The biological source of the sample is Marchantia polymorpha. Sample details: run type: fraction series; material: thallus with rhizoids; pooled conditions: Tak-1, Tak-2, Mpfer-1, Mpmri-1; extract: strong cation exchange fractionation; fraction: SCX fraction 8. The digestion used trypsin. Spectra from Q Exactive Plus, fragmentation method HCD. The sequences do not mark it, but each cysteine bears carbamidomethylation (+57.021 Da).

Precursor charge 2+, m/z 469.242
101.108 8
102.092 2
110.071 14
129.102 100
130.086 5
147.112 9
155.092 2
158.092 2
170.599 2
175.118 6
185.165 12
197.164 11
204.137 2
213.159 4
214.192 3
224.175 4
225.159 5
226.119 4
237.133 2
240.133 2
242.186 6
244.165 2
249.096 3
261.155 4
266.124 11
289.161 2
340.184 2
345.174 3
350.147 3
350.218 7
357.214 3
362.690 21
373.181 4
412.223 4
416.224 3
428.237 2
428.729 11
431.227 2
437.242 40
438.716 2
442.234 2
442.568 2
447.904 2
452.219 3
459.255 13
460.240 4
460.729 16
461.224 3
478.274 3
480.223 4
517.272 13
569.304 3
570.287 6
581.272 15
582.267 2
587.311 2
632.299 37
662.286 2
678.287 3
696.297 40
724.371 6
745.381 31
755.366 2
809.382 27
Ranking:
1. KLDTTM[Oxidation]GR, 65%
2. KIDTTM[Oxidation]GR, 30%
The sequence fits with Ile and with Leu.
Identified fragments (top candidate): y1 (175.118), y4 (480.223), y5 (581.272), y6 (696.297), y7 (809.382), b2 (242.186), b3 (357.214), y1-NH3 (158.092), y4-CH4SO (416.224), y5-CH4SO (517.272), y6-CH4SO (632.299), y6-H2O (678.287), y7-CH4SO (745.381), b2-H2O (224.175), b2-NH3 (225.159), b3-NH3 (340.184), b7-H2O^2+ (373.181), a1 (101.108), a2 (214.192), precursor-CH4SO^2+ (437.242), precursor-H2O^2+ (460.240), precursor-NH3^2+ (460.729)